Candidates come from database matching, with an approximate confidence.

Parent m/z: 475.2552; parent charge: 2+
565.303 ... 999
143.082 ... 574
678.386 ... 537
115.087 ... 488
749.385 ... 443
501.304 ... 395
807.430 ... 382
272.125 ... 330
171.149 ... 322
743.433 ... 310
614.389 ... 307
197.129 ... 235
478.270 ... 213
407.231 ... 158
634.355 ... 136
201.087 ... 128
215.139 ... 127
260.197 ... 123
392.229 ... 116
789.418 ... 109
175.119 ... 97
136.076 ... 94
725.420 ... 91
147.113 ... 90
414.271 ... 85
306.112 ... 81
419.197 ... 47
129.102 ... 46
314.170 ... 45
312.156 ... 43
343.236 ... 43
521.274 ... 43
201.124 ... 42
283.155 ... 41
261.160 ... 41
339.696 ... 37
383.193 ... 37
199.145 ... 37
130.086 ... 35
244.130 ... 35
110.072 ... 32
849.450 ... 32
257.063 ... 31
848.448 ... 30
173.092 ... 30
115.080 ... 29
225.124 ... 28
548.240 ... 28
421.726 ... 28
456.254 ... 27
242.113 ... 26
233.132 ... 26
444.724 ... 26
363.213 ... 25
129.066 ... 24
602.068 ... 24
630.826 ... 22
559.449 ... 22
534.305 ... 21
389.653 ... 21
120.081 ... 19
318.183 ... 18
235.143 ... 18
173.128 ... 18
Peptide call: AAEISAM(+15.99)LK - 99%
Mods: oxidation on M7; Intensity explained: 70%; Bonds covered: 7 of 8; Protein match: Ribonucleases P/MRP protein subunit POP1 (POP1, Q99575); Location: 112-120; Residues the ladder does not order: none
Peaks accounted for: 147.113 -> y1 | 260.197 -> y2 | 407.231 -> y3 | 478.270 -> y4 | 565.303 -> y5 | 283.155 -> y5^2+ | 678.386 -> y6 | 339.696 -> y6^2+ | 807.430 -> y7 | 143.082 -> b2 | 272.125 -> b3 | 129.102 -> y1-H2O | 130.086 -> y1-NH3 | 343.236 -> y3-CH4SO | 414.271 -> y4-CH4SO | 501.304 -> y5-CH4SO | 614.389 -> y6-CH4SO | 743.433 -> y7-CH4SO | 789.418 -> y7-H2O | 115.087 -> a2 | 244.130 -> a3 | 173.092 -> internal AE-CO | 173.128 -> internal IS-CO | 201.087 -> internal AE | 201.124 -> internal IS | 306.112 -> internal SAM(+15.99) | 314.170 -> internal AEI | 419.197 -> internal ISAM(+15.99)

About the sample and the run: The sample comes from Homo sapiens. The protein sample was treated with trypsin for digestion. Fragmented by HCD.